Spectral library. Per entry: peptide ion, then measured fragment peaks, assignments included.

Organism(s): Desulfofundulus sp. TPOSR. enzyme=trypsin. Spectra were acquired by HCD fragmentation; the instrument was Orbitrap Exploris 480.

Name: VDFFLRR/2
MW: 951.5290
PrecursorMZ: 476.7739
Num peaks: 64
112.087 5 Imm-R-NH3
120.071 1
120.081 19 Imm-F
129.103 3
136.076 1
169.097 2
175.119 21 y1+
175.139 1
187.108 6 a2+
196.116 1
212.140 2
215.103 10 b2+
222.656 1
235.107 2
266.151 2
267.152 5 FF-CO internal
295.143 1 FF internal
296.192 3 y4++
314.194 1 y2-NH3+
331.222 1 y2+
360.214 1
361.210 4 y5-NH3++
362.172 3 b3+
369.725 100 y5++
370.166 1
388.207 2
414.222 6
418.726 2 y6-NH3++
427.239 9 y6++
427.291 3
428.283 1
431.251 1
437.259 1
441.235 1
442.224 1
444.305 4 y3+
455.761 2
458.256 1
459.244 6
467.768 3 prec-H2O++
468.264 3 prec-NH3++
497.286 1
509.240 1 b4+
549.353 1
557.323 1
564.330 3 FFLR internal
574.349 10 y4-NH3+
582.342 4
591.376 4 y4+
679.360 2
696.418 1
697.377 1
710.437 1
721.417 13 y5-NH3+
738.446 4 y5+
741.371 1
750.433 2 a6+
778.428 7 b6+
793.440 2
796.440 9
797.434 3
811.452 1
836.445 19 y6-NH3+
853.470 5 y6+
How sure: secure

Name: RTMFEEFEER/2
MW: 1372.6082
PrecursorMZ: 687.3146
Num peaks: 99
101.072 4
102.055 13 Imm-E
104.053 4 Imm-M
110.072 17
112.087 7 Imm-R-NH3
115.086 5
116.071 3
120.082 16 Imm-F
125.392 2
127.658 3
129.103 31
130.086 7
136.076 20
138.066 4
140.082 3
141.103 3
143.119 4
147.113 8
152.254 2
157.109 12 y1-H2O+
158.093 10 y1-NH3+
159.077 3
159.092 4
167.079 2
169.099 4
171.114 3
175.120 48 y1+
185.165 4
213.135 3
215.139 4
218.150 7
223.156 3
228.135 4
240.134 3
241.130 4 b2-NH3+
242.185 3
243.133 3
246.182 5
251.151 9
252.172 3
258.155 3 b2+
269.126 5
272.170 3
277.120 4 FE internal
286.149 2 y2-H2O+
287.136 7 y2-NH3+
304.163 57 y2+
305.162 4
332.209 3
350.223 3
398.161 4
458.235 3
503.317 3
536.261 4 b4+
580.277 15 y4+
617.322 3
649.304 2
657.801 4
664.320 3
665.305 29 b5+
665.797 8
669.796 6
670.406 3
674.326 3
678.310 29 prec-H2O++
678.651 5
678.800 100 prec-NH3++
691.389 3
692.382 4
709.314 10 y5+
731.288 4
766.345 6
777.321 6 b6-NH3+
794.352 26 b6+
796.372 4
820.391 4
838.356 3 y6+
911.413 4
919.481 5
924.378 5 b7-NH3+
941.414 13 b7+
985.426 8 y7+
1024.474 4
1025.462 5
1042.458 12
1048.528 3
1053.437 7 b8-NH3+
1070.464 58 b8+
1105.543 11
1116.470 9 y8+
1117.453 4
1123.557 14
1171.515 10 a9+
1172.501 4
1199.512 25 b9+
1201.420 3
1217.517 26 y9+
1236.625 4
1314.564 11
How sure: secure

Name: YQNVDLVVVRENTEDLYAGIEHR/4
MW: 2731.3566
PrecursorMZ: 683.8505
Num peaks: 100
101.072 3 Imm-Q
102.055 4 Imm-E
104.053 2
119.050 3
129.103 5
136.076 100 Imm-Y
147.045 2
175.120 9 y1+
181.098 23
183.149 2
186.124 19 NV-CO internal
201.124 4 DL-CO internal
214.119 9 NV internal
229.119 4 DL internal
243.109 4 QN internal
275.104 8 b2-NH3+
292.130 27 b2+
306.168 5 y5++
312.180 10 y2+
328.190 4 VDL internal
329.148 8 NVD internal
341.686 9 y6++
389.144 2 b3-NH3+
406.174 8 b3+
423.220 8 y7++
440.178 3
441.223 8 y3+
477.240 2
505.239 3 b4+
541.293 3
542.284 3
553.256 2
554.310 6 y4+
590.315 3
590.814 10
611.329 43 y5+
613.324 2
674.850 5
675.342 18
676.322 2
692.374 3
693.364 2
714.355 3
716.328 2 b6-NH3+
733.354 4 b6+
735.362 6
737.356 2
739.911 6
743.369 2
745.317 5
776.396 2
796.447 3
814.403 2
815.397 3 b7-NH3+
832.422 4 b7+
839.890 2
844.386 7
845.429 25 y7+
848.413 4
848.898 2
851.087 2
851.437 4
851.732 3
851.915 2 y14++
860.958 2
870.896 2
871.408 2
879.423 5 b15-NH3++
887.940 9 b15++
888.919 3
901.447 5 y15++
901.949 7 y15++ isotope
926.462 2
936.477 3
943.457 11
945.487 3
950.982 18 y16++
952.470 2
958.512 6 y8+
959.495 3
1000.519 16 y17++
1042.517 6
1043.536 3
1056.511 3 y9-NH3+
1057.068 7 y18++
1057.556 9
1058.534 2
1073.542 5 y9+
1083.570 3
1106.040 3
1106.560 3
1114.581 24 y19++
1116.053 5
1155.612 6
1169.612 3
1170.074 2
1270.631 9 b22-H2O++
1369.666 2
1383.711 3
1483.757 5
How sure: secure